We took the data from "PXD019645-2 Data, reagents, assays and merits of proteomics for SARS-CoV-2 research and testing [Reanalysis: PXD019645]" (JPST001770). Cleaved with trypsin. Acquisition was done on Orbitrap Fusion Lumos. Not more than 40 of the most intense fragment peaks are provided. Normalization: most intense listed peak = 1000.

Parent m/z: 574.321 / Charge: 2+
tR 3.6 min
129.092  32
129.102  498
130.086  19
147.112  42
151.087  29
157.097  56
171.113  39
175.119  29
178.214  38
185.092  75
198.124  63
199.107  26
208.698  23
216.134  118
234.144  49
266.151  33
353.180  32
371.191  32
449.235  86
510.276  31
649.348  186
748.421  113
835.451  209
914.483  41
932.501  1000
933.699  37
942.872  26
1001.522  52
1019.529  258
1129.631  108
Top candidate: KSPSVSLSQSK - 99%
PTMs: none | Chemical formula: C48H86N14O18 | Theoretical neutral mass: 1146.6245 Da | Backbone bonds with an ion: 8 of 10 | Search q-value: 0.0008 | Neutral mass: 1146.627 Da | Order taken from the database: S6-L7, S8-Q9
Annotation: y9+ = 932.501, y1-H2O+ = 129.102, y10+ = 1019.529, y8+ = 835.451, y6+ = 649.348, b2+ = 216.134, y7+ = 748.421, y4+ = 449.235, internal SP = 185.092, b2-H2O+ = 198.124, internal SP-CO = 157.097, b10+ = 1001.522, y2+ = 234.144, y1+ = 147.112, b9+ = 914.483, internal SPSV = 371.191, y10++ = 510.276, b2-NH3+ = 199.107, y1-NH3+ = 130.086